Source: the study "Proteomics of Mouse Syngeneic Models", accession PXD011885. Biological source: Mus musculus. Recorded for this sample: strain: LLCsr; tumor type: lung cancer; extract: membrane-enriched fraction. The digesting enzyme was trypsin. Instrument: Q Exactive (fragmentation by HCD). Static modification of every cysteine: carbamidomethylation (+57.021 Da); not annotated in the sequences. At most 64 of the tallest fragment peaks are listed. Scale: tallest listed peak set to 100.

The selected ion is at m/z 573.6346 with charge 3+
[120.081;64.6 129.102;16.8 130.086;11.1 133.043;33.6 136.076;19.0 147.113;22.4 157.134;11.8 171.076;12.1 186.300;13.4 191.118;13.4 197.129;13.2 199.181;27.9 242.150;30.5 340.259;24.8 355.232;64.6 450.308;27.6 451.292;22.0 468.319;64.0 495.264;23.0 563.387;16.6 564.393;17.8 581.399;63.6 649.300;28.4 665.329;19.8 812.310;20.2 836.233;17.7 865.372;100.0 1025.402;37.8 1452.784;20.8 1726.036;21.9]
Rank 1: QLLLLLCSEENMQK
Conf.: almost certain, 99%
Modified residues: only the fixed ones | Chemical formula: C73H127N19O24S2 | Calculated mass: 1717.8743 Da | Error: +4.5 ppm | Intensity explained: 64% | Bond coverage: 8 of 13 | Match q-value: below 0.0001 | From protein: Leucine-rich PPR motif-containing protein, mitochondrial (Lrpprc, Q6PB66) | Residues: 683-696 | Species: Mus musculus
Peak annotations: 129.102: y1-H2O; 130.086: y1-NH3; 133.043: C(cam) immonium; 147.113: y1; 242.150: b2; 340.259: int(LLL); 355.232: b3; 450.308: b4-H2O; 451.292: b4-NH3; 468.319: b4; 563.387: b5-H2O; 581.399: b5; 649.300: y5; 865.372: y7; 1025.402: y8